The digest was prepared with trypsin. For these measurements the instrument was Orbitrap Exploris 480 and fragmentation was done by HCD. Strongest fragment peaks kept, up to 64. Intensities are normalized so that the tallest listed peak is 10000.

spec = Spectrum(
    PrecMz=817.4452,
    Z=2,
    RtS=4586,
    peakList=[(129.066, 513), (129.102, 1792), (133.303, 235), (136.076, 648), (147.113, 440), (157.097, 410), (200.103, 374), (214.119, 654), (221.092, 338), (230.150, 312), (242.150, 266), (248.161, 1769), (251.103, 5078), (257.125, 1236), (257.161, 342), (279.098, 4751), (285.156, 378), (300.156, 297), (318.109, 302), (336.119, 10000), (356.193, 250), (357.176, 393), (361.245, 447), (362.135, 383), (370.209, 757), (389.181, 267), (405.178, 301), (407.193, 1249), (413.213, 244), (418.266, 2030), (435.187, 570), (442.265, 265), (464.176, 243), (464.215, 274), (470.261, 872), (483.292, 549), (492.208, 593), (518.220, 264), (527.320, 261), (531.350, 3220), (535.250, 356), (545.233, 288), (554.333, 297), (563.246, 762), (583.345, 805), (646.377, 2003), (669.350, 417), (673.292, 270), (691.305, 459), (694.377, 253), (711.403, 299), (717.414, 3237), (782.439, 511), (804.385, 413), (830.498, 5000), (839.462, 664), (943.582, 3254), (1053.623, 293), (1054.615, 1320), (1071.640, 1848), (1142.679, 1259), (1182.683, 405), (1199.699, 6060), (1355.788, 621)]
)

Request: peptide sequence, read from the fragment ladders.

The 2+ precursor at m/z 817.4452 corresponds to a neutral mass of 1632.876 Da.

From the C-terminus, the y series, with water plus one proton (19.018) as its origin:
y1 147.113: +128.095 = K
y2 248.161: +101.048 = T
y3 361.245: +113.084 = L/I
y4 418.266: +57.021 = G
y5 531.350: +113.084 = L/I
y6 646.377: +115.027 = D
y7 717.414: +71.037 = A
y8 830.498: +113.084 = L/I
y9 943.582: +113.084 = L/I
y10 1071.640: +128.058 = Q
y11 1142.679: +71.039 = A
y12 1199.699: +57.020 = G
y? 1355.788: +156.089 = a gap, perhaps R, or G + V
Whole peptide (MH+) minus the last y ion: 278.10 = a gap, perhaps D + Y, or F + M, or M + M(+15.99)

b-ion series, N-terminus onward, starting at 1.007 (a proton):
b2 279.098: +278.091 = a gap, perhaps D + Y, or F + M, or M + M(+15.99)
b3 336.119: +57.021 = G
b4 435.187: +99.068 = V
b5 492.208: +57.021 = G
b6 563.246: +71.038 = A
b7 691.305: +128.059 = Q
b8 804.385: +113.080 = L/I

These singly charged ions give only part of the sequence: [gap 278.091]GVGAQLLADLGLTK. L is written for L/I.

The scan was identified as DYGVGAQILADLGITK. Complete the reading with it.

DY weighs 278.090, for the gap of 278.091.
The whole peptide comes to 1632.872 Da, against 1632.876 measured.

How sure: secure, 99%
Assignments: 147.113 = y1 +K, 248.161 = y2 +T, 361.245 = y3 +I, 418.266 = y4 +G, 531.350 = y5 +L, 646.377 = y6 +D, 717.414 = y7 +A, 830.498 = y8 +L, 943.582 = y9 +I, 1071.640 = y10 +Q, 1142.679 = y11 +A, 1199.699 = y12 +G, 1355.788 = y14 +GV, 279.098 = b2 +DY, 336.119 = b3 +G, 435.187 = b4 +V, 492.208 = b5 +G, 563.246 = b6 +A, 691.305 = b7 +Q, 804.385 = b8 +I, 129.102 = y1-H2O, 230.150 = y2-H2O, 1053.623 = y10-H2O, 1054.615 = y10-NH3, 527.320 = y10-H2O 2+, 1182.683 = y12-NH3, 318.109 = b3-H2O, 545.233 = b6-H2O, 673.292 = b7-H2O, 251.103 = a2, 407.193 = a4, 464.215 = a5, 535.250 = a6, 129.066 = internal GA, 157.097 = internal GV, 200.103 = internal AQ, 214.119 = internal GVG, 221.092 = internal YG, 242.150 = internal QI, 257.125 = internal GAQ, 285.156 = internal GVGA, 300.156 = internal LAD, 356.193 = internal VGAQ, 357.176 = internal ADLG, 370.209 = internal GAQI, 136.076 = imm Y